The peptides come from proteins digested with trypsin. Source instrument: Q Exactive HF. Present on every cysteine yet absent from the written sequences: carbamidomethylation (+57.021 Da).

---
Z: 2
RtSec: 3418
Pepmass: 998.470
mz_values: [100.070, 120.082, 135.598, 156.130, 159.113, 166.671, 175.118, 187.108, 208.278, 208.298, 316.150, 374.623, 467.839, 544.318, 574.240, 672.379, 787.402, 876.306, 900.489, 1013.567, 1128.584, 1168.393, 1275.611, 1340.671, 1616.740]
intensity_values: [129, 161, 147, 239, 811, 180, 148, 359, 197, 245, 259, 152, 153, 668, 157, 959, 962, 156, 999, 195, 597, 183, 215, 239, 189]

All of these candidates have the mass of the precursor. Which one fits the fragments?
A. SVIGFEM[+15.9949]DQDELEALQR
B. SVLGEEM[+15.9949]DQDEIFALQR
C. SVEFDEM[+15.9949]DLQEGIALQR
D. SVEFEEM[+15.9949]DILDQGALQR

Best fit: D

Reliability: 0.99
Labelled peaks:
- 120.082: imm. F
- 159.113: a(2)
- 175.118: y(1)
- 187.108: b(2)
- 316.150: b(3)
- 544.318: y(5)
- 574.240: b(5)-H2O
- 672.379: y(6)
- 787.402: y(7)
- 900.489: y(8)
- 1013.567: y(9)
- 1128.584: y(10)
- 1340.671: y(12)-CH4SO